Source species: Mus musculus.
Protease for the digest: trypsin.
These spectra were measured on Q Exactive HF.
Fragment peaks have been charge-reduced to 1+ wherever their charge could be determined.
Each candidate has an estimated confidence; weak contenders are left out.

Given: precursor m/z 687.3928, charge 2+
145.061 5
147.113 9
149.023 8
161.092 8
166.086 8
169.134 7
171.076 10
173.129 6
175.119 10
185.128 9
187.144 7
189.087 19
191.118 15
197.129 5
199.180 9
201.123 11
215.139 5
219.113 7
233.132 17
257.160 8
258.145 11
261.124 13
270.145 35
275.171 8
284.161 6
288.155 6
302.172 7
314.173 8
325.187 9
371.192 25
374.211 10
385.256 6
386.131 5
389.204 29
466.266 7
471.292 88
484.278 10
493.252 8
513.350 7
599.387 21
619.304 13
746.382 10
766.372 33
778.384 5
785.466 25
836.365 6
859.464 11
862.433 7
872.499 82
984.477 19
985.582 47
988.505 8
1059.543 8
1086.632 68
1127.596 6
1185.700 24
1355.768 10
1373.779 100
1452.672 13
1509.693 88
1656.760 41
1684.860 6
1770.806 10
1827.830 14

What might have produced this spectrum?
STVTLSWKPVQK 99%

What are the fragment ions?
p 1373.78; y4 471.29; y7 872.50; y9 1086.63; y8 985.58; b3-H2O 270.15; b4 389.20; b4-H2O 371.19; y6 785.47; y10 1185.70; y5 599.39; b2 189.09; y2-NH3 258.15; internal TV 201.12; b5-H2O 484.28; b2-H2O 171.08; internal PVQ 325.19; y1 147.11; y2-H2O 257.16; y2 275.17; a2 161.09; internal PV-CO 169.13; internal TL-CO 187.14; internal TVT 302.17; b3 288.16; internal TV-CO 173.13; internal TVT-H2O 284.16; internal PV 197.13; internal TL 215.14